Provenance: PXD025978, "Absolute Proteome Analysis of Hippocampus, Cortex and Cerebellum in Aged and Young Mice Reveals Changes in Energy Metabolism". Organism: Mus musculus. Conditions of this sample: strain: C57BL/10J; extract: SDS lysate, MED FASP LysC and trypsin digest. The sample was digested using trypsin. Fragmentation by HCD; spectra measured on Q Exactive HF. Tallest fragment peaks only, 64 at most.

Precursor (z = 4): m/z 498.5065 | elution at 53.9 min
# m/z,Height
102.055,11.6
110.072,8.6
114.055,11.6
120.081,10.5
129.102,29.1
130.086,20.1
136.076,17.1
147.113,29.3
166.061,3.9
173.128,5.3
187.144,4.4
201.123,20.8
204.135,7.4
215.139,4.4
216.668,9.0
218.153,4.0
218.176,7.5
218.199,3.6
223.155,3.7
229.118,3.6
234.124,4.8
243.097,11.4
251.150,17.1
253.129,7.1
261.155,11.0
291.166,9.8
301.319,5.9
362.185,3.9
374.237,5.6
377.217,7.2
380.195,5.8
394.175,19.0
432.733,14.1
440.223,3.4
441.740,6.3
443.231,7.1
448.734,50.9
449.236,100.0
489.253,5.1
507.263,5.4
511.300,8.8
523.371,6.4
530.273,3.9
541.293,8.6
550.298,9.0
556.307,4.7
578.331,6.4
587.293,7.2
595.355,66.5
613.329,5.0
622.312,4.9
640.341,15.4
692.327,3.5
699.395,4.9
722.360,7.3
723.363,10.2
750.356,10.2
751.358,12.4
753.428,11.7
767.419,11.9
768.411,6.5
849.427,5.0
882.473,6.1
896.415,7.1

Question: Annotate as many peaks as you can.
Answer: 102.055 is imm E, 110.072 is imm H, 129.102 is y1-H2O, 130.086 is y1-NH3, 136.076 is imm Y, 147.113 is y1, 204.135 is y2, 223.155 is a2, 251.150 is b2, 291.166 is y3, 362.185 is b3-H2O, 380.195 is b3, 394.175 is y4, 443.231 is b7^2, 489.253 is y5-H2O, 507.263 is y5, 541.293 is b9-H2O^2, 550.298 is b9^2

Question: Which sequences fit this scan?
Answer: LHEYSRVITVDGNICSGK
Match confidence: 99%

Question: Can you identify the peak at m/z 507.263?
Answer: The peak at m/z 507.263 comes from y5, that is, the last 5 residues (ICSGK), charge 1+.

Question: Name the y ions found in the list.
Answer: y1, y2, y3, y4 and y5.

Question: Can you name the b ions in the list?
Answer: b2, b3, b7 and b9.